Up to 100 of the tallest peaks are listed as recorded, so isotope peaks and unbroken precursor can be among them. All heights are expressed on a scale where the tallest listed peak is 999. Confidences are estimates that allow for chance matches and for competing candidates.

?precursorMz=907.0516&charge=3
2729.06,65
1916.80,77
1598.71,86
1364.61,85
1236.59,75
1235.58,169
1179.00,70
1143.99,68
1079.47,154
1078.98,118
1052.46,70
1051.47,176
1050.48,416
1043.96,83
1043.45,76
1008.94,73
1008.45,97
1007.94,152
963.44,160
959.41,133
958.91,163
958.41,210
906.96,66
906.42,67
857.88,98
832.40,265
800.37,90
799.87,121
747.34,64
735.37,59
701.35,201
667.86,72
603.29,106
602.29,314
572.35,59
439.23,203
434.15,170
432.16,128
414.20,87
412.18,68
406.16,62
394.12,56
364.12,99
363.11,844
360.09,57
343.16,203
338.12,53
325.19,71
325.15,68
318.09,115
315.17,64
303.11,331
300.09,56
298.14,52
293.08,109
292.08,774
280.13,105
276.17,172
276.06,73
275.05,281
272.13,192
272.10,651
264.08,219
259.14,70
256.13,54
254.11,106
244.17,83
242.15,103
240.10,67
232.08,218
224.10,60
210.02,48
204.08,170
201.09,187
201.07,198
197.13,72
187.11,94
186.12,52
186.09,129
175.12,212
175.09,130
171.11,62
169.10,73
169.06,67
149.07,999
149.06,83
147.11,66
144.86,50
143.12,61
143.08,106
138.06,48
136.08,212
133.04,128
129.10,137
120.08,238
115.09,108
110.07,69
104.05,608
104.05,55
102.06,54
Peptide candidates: {"MC[Carbamidomethyl]AAEAAVSDDSFEK[Carbamidomethyl]SMMVYYTR": "90%"}
PTMs: carbamidomethylation on C2 and carbamidomethylation on K15
Elemental formula: C114H175N29O40S4
Precursor error: -3.8 ppm
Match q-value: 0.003
From protein: Albumin 1 (alb1, P21848)
Protein positions: 413-435
Neutral mass: 2718.133 Da
Fragment matches: y1 at 175.12, y2 at 276.17, y3 at 439.23, y4 at 602.29, y5 at 701.35, y6 at 832.40, y7 at 963.44, y8 at 1050.48, y9 at 1235.58, y10 at 1364.61, y12 at 1598.71, y12^2 at 799.87, y15^2 at 958.41, y16^2 at 1007.94, y17^2 at 1043.45, y18^2 at 1078.98, y20^2 at 1179.00, b2 at 292.08, b3 at 363.11, b4 at 434.15, y2-17 at 259.14, y11-18^2 at 747.34, a2 at 264.08, int. AA-28 at 115.09, int. AA at 143.08, int. AV-28 at 143.12, int. VS-18 at 169.10, int. AV at 171.11, int. VS at 187.11, int. AE at 201.09, int. C[Carbamidomethyl]A-28 at 204.08, int. C[Carbamidomethyl]A at 232.08, int. AAV at 242.15, int. C[Carbamidomethyl]AA at 303.11, int. EK[Carbamidomethyl] at 315.17, int. SDD at 318.09, int. AAEA at 343.16, int. C[Carbamidomethyl]AAE at 432.16, imm. E at 102.06, imm. M at 104.05, imm. F at 120.08, imm. C(cam) at 133.04, imm. Y at 136.08, b2 iso1 at 293.08, b3 iso1 at 364.12, y4 iso1 at 603.29, y12^2 iso1 at 800.37, y15^2 iso1 at 958.91, y15^2 iso2 at 959.41, y16^2 iso1 at 1008.45, y17^2 iso1 at 1043.96, y8 iso1 at 1051.47, y18^2 iso1 at 1079.47, y9 iso1 at 1236.59

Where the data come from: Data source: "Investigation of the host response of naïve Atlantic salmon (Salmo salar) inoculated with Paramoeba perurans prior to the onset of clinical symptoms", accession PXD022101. Biological source: Salmo salar. Naive Atlantic salmon were challenged with the amoeba Paramoeba perurans, the cause of amoebic gill disease, and gill and serum were sampled from unchallenged controls and at 2, 3, 4, 7, 9, 11 and 14 days post-inoculation (four fish per timepoint). Label-free proteomics compared each timepoint with naive controls to characterise the early host immune response. This deposit holds serum runs only. Recorded for this sample: material: blood serum. Protease: trypsin. The peptide ions were fragmented by HCD; the mass spectrometer was Q Exactive.